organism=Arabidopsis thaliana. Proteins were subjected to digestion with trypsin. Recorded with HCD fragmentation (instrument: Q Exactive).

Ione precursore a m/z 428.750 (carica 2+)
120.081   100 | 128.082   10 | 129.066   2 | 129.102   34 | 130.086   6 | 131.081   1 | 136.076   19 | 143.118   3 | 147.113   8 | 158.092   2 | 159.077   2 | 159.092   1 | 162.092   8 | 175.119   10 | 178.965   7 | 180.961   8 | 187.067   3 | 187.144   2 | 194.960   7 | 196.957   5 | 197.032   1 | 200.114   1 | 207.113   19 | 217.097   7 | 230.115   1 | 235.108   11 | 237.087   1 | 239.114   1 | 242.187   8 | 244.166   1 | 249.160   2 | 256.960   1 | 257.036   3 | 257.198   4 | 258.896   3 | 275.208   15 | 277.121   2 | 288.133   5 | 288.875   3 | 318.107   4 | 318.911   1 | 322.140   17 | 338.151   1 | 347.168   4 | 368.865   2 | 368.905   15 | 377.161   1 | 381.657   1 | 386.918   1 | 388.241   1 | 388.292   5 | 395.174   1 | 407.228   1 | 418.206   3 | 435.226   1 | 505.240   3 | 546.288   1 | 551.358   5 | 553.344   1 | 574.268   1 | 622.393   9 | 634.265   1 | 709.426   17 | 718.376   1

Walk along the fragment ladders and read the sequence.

Precursor m/z 428.750, charge 2+, neutral mass 855.485 Da.

y-ion series, C-terminus onward, starting at 19.018 (water plus a proton):
y1 147.113: +128.095 = K
y2 275.208: +128.095 = K
y3 388.292: +113.084 = L/I
y4 551.358: +163.066 = Y
y5 622.393: +71.035 = A
y6 709.426: +87.033 = S
From: last y ion; to: whole peptide (MH+); difference: 147.07 = F

Matched peptide: FSAYIKK. Calculated mass: 855.485 Da. Telling L from I takes more than these masses.

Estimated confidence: 0.99
Labelled peaks: y1+ = 147.113; y2+ = 275.208; y3+ = 388.292; y4+ = 551.358; y5+ = 622.393; y6+ = 709.426; b2+ = 235.108; y1-H2O+ = 129.102; y1-NH3+ = 130.086; y2-H2O+ = 257.198; b2-H2O+ = 217.097; b3-H2O+ = 288.133; a2+ = 207.113; int. SA-CO = 131.081; int. SA = 159.077; int. IK = 242.187; int. SAY = 322.140; int. SAYI = 435.226; imm(F) = 120.081; imm(Y) = 136.076